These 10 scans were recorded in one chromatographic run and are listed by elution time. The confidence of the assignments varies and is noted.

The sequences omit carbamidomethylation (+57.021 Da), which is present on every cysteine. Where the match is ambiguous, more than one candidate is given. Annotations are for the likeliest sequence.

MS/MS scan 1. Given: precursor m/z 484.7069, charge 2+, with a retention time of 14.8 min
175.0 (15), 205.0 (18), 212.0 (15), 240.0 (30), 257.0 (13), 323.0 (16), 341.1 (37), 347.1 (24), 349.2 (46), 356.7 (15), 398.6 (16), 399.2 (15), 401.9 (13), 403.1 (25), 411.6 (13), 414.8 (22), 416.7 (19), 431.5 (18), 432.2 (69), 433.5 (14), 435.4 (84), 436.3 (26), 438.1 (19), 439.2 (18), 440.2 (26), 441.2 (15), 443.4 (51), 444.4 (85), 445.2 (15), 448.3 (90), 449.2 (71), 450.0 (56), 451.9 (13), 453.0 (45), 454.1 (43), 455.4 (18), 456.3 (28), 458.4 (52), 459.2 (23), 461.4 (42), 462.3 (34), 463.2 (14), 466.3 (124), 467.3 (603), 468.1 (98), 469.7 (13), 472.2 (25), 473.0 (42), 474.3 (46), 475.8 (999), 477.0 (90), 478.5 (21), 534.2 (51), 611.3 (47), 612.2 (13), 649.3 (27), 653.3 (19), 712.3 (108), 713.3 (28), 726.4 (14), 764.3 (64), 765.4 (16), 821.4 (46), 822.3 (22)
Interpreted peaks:
m/z 349.2: y3
m/z 475.8: prec-H2O^2
m/z 534.2: y5
m/z 649.3: y6
m/z 764.3: y7
m/z 765.4: y7+i
m/z 821.4: y8
m/z 822.3: y8+i
Interpretation: FGDDGQSSR
Probability: 0.95
Runners-up: -

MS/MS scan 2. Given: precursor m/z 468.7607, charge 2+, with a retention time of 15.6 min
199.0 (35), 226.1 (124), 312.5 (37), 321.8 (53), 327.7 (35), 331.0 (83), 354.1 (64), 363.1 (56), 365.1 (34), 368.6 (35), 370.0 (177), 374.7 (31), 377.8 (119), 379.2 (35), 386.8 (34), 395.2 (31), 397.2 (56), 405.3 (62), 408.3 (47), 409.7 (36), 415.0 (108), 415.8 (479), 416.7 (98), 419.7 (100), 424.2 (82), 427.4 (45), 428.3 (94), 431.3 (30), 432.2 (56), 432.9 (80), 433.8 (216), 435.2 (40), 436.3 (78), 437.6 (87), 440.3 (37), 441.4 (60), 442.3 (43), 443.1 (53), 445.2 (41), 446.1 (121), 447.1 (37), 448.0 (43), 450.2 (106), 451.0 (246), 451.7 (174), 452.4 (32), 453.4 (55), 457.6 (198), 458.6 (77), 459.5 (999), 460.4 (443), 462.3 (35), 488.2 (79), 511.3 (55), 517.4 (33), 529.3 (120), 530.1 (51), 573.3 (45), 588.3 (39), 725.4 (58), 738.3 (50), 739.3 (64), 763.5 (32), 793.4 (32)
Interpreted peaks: no assignments
Interpretation: no peptide assigned

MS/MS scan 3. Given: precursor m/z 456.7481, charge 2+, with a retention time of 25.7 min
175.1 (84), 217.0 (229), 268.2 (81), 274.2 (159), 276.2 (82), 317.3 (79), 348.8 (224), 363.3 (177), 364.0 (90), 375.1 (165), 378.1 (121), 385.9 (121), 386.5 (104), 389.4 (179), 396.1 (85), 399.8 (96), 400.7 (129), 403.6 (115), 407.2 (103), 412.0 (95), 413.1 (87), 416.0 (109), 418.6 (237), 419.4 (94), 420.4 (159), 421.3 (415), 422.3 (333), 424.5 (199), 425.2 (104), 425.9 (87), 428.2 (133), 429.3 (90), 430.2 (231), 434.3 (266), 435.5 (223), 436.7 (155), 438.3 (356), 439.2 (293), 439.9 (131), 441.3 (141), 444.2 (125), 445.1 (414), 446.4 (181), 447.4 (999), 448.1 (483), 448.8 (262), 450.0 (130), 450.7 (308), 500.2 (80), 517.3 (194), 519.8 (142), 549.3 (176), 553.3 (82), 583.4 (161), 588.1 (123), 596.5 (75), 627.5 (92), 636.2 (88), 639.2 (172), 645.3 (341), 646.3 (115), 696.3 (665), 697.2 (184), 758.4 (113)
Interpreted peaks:
m/z 175.1: y1
m/z 268.2: b3
m/z 317.3: y3
m/z 378.1: b5-H2O
m/z 396.1: b5
m/z 428.2: y4-H2O or y9^2
m/z 446.4: y4
m/z 447.4: prec-H2O^2
m/z 500.2: y5-NH3
m/z 517.3: y5
m/z 588.1: y6
m/z 596.5: b7
m/z 645.3: y7
m/z 646.3: y7+i
m/z 758.4: y8
Interpretation: GPLGAAEAAR
Probability: 0.99
Runners-up: -

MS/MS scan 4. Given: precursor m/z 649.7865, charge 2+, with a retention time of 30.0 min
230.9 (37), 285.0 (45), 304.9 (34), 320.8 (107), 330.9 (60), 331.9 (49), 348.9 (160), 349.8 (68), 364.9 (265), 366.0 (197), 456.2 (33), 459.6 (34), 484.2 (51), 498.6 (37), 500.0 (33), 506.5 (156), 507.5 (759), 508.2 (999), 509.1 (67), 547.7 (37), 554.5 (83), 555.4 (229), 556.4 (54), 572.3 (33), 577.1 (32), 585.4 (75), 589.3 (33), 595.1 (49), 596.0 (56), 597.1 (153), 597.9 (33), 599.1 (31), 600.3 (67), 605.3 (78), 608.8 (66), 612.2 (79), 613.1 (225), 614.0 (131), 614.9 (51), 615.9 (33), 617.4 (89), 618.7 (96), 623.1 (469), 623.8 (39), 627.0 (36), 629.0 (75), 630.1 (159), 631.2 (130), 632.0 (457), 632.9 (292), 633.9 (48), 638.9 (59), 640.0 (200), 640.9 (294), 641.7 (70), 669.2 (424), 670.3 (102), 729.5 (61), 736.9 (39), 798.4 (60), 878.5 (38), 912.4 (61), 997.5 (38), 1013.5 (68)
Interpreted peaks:
m/z 484.2: b5-NH3
m/z 507.5: y8^2
m/z 572.3: y4
m/z 612.2: b6-H2O
m/z 613.1: b6-NH3
m/z 630.1: b6
m/z 640.9: prec-H2O^2
m/z 669.2: y5
m/z 670.3: y5+i
m/z 798.4: y6
m/z 912.4: y7
m/z 1013.5: y8
Interpretation: VGETNEPSM[Oxidation]YR
Probability: 0.85
Runners-up: -

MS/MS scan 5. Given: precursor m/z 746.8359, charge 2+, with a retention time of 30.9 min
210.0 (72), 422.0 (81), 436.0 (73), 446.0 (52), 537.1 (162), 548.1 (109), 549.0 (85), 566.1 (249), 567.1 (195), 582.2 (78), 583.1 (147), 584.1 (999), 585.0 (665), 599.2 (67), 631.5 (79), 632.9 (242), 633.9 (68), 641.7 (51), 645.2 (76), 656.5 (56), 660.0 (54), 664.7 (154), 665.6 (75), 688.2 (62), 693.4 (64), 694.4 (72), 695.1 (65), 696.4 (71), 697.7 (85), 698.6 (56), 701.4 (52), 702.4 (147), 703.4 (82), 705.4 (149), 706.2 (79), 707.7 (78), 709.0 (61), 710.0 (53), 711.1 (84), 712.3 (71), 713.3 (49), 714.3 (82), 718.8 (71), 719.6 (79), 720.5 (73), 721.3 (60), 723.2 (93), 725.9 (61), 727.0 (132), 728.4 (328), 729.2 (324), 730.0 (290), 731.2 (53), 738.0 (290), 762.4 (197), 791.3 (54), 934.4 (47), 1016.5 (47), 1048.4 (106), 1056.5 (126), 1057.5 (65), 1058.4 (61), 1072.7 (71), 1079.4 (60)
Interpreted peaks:
m/z 537.1: y5
m/z 599.2: b6-NH3
m/z 632.9: y13^2
m/z 697.7: y14^2
m/z 705.4: y7
m/z 706.2: y7+i
m/z 714.3: b7-NH3
m/z 738.0: prec-H2O^2
m/z 762.4: y8
m/z 934.4: y10
m/z 1048.4: y11
Interpretation: VESENGDGPAGGFTR
Probability: 0.90
Runners-up: -

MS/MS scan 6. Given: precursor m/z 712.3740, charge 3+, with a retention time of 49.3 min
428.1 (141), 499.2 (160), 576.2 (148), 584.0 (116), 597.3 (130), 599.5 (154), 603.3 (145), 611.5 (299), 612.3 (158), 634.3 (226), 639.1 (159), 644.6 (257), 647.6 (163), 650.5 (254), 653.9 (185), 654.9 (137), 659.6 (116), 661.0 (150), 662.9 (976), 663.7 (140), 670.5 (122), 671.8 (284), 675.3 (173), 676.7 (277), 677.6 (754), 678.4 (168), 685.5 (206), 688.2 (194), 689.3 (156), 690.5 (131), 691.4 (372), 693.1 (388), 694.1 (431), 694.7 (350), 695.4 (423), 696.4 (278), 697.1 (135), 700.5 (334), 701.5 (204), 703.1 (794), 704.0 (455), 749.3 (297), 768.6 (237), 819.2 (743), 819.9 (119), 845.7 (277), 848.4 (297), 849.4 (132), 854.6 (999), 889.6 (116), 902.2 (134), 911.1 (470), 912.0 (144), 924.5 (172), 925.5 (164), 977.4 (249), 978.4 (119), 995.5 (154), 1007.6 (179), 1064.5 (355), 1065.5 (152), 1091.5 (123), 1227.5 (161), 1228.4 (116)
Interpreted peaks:
m/z 428.1: b4
m/z 499.2: b5
m/z 597.3: y11^2
m/z 670.5: b13^2
m/z 695.4: b7-H2O
m/z 768.6: y14^2
m/z 819.2: y15^2
m/z 854.6: y16^2
m/z 911.1: y17^2
m/z 924.5: b9-H2O
Interpretation: ADQLATIQTQVGLPSEHAQK
Probability: 0.90
Runners-up: -

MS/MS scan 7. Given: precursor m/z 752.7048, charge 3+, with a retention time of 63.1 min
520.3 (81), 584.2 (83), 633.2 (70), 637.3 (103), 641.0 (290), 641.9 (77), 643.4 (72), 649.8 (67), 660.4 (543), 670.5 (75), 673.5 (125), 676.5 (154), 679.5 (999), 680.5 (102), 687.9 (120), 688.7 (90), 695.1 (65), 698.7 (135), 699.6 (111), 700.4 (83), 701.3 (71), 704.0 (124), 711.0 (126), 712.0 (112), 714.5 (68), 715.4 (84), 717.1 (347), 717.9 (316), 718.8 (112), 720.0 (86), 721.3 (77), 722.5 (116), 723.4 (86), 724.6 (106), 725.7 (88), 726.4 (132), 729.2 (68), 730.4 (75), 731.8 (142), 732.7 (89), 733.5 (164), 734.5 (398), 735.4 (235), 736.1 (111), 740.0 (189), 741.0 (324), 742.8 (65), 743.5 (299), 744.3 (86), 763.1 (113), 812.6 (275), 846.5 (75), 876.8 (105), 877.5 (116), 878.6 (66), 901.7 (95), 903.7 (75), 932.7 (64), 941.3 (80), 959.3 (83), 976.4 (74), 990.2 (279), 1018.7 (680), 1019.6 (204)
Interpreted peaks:
m/z 584.2: y11^2
m/z 633.2: b6
m/z 641.0: y12^2
m/z 660.4: y18^3
m/z 679.5: y19^3
m/z 698.7: y13^2
m/z 763.1: y14^2
m/z 812.6: y15^2
m/z 901.7: y9
m/z 976.4: b9
m/z 990.2: y18^2
m/z 1018.7: y19^2
Interpretation: GYGPEEVEDLHEGASLVEVVK
Probability: 0.95
Runners-up: -

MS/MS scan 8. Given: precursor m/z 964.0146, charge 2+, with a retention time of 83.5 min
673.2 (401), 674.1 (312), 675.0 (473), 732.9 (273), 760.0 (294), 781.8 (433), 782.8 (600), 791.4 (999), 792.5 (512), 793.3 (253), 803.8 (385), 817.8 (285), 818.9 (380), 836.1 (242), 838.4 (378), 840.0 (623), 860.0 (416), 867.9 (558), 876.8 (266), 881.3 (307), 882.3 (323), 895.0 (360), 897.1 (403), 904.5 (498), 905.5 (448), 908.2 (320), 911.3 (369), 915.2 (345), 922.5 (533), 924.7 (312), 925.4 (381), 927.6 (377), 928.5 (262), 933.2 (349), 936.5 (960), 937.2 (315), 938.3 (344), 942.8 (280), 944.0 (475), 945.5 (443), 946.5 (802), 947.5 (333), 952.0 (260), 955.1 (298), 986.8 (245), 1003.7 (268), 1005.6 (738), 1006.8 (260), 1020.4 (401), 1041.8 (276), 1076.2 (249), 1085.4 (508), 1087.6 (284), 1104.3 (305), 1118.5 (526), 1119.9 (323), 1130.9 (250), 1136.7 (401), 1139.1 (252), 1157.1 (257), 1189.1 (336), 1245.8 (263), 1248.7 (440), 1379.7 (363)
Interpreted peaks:
m/z 791.4: y7
m/z 792.5: y7+i
m/z 904.5: y8
m/z 922.5: b9
m/z 955.1: prec-H2O^2
m/z 1005.6: y9
m/z 1087.6: y10-NH3
m/z 1248.7: y12
m/z 1379.7: y13
Interpretation: YASLIMSGVTLPELGFTK
Probability: 0.90
Runners-up: -

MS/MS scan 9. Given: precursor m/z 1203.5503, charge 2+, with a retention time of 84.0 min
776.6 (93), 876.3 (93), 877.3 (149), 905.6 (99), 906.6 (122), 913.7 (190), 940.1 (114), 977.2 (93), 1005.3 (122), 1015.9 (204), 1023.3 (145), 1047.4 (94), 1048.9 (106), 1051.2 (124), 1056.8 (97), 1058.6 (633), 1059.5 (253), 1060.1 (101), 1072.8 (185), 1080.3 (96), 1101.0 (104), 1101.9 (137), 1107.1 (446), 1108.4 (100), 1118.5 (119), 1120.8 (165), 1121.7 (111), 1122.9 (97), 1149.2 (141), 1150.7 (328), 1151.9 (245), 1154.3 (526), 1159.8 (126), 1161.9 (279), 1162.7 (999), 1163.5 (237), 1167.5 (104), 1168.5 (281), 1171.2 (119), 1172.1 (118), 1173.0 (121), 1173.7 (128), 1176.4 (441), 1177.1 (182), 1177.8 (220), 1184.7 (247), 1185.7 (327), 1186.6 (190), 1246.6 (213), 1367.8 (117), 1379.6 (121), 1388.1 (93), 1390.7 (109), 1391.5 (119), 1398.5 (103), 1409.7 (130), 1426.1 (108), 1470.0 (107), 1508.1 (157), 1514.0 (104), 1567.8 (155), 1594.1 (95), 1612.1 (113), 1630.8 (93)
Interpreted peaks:
m/z 876.3: y8
m/z 1005.3: y9
m/z 1072.8: y20^2
m/z 1118.5: y10
m/z 1246.6: y11
m/z 1409.7: y12
m/z 1567.8: y14
Interpretation: DFLFGASTSAYQIEGAWNEDGK
Probability: 0.80
Runners-up: -

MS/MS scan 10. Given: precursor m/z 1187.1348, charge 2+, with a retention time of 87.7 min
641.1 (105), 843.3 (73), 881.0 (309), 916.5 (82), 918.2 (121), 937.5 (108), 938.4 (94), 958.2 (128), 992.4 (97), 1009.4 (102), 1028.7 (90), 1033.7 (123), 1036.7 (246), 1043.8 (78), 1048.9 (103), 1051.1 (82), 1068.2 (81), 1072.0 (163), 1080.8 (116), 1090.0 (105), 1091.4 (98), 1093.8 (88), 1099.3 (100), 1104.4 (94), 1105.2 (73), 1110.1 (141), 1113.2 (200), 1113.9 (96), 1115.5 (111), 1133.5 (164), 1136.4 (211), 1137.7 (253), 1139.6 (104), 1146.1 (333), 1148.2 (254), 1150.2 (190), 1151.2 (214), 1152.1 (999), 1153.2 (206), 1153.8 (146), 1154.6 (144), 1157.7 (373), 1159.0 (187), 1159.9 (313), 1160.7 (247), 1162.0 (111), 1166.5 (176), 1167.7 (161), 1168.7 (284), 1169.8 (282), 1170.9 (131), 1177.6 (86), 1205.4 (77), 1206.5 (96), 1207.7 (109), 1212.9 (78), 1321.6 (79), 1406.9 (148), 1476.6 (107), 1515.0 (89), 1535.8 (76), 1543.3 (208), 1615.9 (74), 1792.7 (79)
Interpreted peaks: no assignments
Interpretation: unassigned

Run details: The proteins were cleaved with trypsin. Fragmentation was carried out by CID. Expect fragment mass errors of up to 0.5 m/z.